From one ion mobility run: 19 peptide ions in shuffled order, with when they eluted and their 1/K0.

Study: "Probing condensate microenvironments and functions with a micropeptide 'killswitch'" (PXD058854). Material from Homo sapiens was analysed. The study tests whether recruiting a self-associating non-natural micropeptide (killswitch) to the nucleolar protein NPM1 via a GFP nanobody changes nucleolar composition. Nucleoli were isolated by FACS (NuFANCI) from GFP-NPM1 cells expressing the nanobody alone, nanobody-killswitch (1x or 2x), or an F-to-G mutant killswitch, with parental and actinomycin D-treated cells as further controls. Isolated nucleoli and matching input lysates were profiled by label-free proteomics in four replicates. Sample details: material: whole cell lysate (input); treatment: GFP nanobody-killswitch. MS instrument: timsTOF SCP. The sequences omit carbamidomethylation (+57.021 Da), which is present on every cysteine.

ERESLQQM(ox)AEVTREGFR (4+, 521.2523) RT 33.3 min; 1/K0 = 0.816
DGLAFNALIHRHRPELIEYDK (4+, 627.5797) RT 37.9 min; 1/K0 = 0.900
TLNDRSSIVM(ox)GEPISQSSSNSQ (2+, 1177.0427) RT 25.8 min; 1/K0 = 1.275
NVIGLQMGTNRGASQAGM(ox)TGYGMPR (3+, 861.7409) RT 33.7 min; 1/K0 = 1.110
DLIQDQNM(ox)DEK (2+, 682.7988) RT 22.8 min; 1/K0 = 0.972
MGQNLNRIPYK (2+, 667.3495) RT 22.1 min; 1/K0 = 0.987
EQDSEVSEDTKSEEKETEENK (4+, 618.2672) RT 12.5 min; 1/K0 = 0.883
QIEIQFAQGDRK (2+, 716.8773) RT 27.1 min; 1/K0 = 1.029
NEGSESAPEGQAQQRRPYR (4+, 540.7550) RT 11.8 min; 1/K0 = 0.814
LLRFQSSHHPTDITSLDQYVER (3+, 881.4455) RT 36.7 min; 1/K0 = 1.021
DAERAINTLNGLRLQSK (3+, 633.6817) RT 33.6 min; 1/K0 = 0.922
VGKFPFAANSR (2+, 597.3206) RT 25.9 min; 1/K0 = 0.925
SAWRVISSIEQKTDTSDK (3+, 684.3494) RT 33.6 min; 1/K0 = 0.946
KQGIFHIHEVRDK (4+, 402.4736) RT 15.8 min; 1/K0 = 0.688
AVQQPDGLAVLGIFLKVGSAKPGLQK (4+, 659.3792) RT 58.9 min; 1/K0 = 0.940
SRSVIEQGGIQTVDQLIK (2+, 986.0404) RT 41.2 min; 1/K0 = 1.157
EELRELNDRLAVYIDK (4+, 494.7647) RT 37.9 min; 1/K0 = 0.801
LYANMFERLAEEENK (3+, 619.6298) RT 41.3 min; 1/K0 = 0.878
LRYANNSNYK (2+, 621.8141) RT 12.4 min; 1/K0 = 0.924